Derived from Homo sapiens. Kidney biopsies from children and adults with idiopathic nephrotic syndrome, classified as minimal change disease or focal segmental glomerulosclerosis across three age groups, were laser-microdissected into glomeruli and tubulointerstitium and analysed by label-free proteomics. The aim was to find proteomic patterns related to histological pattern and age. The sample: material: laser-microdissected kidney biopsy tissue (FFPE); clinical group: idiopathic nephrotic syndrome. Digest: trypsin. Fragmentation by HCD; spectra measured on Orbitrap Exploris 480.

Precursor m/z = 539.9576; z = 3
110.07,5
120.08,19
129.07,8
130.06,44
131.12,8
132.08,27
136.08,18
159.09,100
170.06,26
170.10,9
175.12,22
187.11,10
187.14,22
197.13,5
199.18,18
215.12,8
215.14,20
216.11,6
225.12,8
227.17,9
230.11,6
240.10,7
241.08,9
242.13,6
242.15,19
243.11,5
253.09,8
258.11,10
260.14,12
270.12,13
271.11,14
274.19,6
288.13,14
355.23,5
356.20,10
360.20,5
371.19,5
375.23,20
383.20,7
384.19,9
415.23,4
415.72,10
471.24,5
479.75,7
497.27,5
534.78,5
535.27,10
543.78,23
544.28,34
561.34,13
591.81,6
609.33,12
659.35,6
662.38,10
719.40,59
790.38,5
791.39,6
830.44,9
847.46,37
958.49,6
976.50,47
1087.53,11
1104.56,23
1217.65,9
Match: WTLLQEQGTK(+58.01)TVR, probability 0.75
Measured neutral mass: 1616.851 Da
Peak annotations: 159.09 imm. W | 175.12 y1 | 187.14 int(TL-CO) | 197.13 int(TL-H2O) | 199.18 int(LL-CO) | 215.14 int(TL) | 227.17 int(LL) | 230.11 int(QE-CO) | 240.10 int(QE-H2O) | 258.11 int(QE) | 260.14 a2 | 270.12 b2-H2O | 274.19 y2 | 288.13 b2 | 355.23 int(LLQ) | 360.20 y6(2+) | 371.19 int(LQE) | 375.23 y3 | 383.20 b3-H2O | 415.23 y7-H2O(2+) | 415.72 y7-NH3(2+) | 479.75 y8-H2O(2+) | 543.78 y9-H2O(2+) | 544.28 y9-NH3(2+) | 561.34 y4 | 609.33 y10(2+) | 662.38 y5 | 719.40 y6 | 830.44 y7-NH3 | 847.46 y7 | 958.49 y8-H2O | 976.50 y8 | 1087.53 y9-NH3 | 1104.56 y9 | 1217.65 y10